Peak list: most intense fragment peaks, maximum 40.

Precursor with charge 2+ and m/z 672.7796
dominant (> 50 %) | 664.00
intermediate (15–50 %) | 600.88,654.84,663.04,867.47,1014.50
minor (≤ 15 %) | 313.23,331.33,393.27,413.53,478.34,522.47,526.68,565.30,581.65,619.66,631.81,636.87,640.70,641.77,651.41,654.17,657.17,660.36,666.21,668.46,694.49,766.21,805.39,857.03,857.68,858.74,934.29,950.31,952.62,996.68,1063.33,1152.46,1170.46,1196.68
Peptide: SGWM[+15.9949]TDEEFAR - 99%
Modified residues: oxidation on M4
Formula: C57H81N15O21S
Precursor mass error: -0.4 ppm
Observed mass: 1343.545 Da
Identified fragments:
ion	m/z
b3-H2O	313.23
b3	331.33
y3	393.27
b4	478.34
y4	522.47
y9++	600.88
y5	651.41
p-H2O++	664.00
b7-H2O	805.39
y7	867.47
y8	1014.50
b10-H2O	1152.46
b10	1170.46

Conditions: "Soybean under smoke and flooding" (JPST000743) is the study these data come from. Recorded for this sample: organism: Glycine max. Proteins were digested with trypsin. Instrument: LTQ Orbitrap. Fragment tolerance: 0.5 m/z.